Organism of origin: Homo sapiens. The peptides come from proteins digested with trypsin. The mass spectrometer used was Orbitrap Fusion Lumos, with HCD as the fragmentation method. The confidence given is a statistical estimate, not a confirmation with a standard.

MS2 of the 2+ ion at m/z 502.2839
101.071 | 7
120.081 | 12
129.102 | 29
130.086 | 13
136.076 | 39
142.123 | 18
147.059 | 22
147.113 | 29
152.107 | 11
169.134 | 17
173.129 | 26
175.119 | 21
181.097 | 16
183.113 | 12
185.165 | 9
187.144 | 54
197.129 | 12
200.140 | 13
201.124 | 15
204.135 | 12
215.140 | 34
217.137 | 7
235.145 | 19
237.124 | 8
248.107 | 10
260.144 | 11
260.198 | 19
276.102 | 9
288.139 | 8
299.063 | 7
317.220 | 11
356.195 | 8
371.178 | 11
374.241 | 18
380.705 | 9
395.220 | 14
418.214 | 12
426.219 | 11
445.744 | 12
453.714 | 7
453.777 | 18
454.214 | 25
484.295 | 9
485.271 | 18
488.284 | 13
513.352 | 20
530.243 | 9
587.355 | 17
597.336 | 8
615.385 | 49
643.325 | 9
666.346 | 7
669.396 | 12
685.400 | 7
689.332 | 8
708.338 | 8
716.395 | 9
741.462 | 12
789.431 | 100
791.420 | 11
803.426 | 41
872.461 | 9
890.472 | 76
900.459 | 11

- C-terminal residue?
  K (lysine).

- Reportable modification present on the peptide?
  Yes. On the peptide: propionamide on C3.

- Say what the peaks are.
  147.113  y1+ +K
260.198  y2+ +L
374.241  y3+ +N
615.385  y5+ +LQ
789.431  y6+ +C[Propionamide]
395.220  y6++
890.472  y7+ +T
445.744  y7++
215.140  b2+ +LT
129.102  y1-H2O+
130.086  y1-NH3+
485.271  y4-NH3+
872.461  y7-H2O+
197.129  b2-H2O+
371.178  b3-H2O+
187.144  a2+
248.107  internal-TC[Propionamide]-CO
260.144  internal-C[Propionamide]L-CO
276.102  internal-TC[Propionamide]
288.139  internal-C[Propionamide]L
356.195  internal-LQN
530.243  internal-C[Propionamide]LQN
101.071  imm(Q)

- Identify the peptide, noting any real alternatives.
  LTC[Propionamide]LQNLK - 90%

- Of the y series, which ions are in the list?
  y1, y2, y3, y5, y6 and y7.

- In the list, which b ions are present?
  b2.

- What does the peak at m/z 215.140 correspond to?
  Assignment for m/z 215.140: b2+, i.e. the first 2 residues (LT), charge 1+.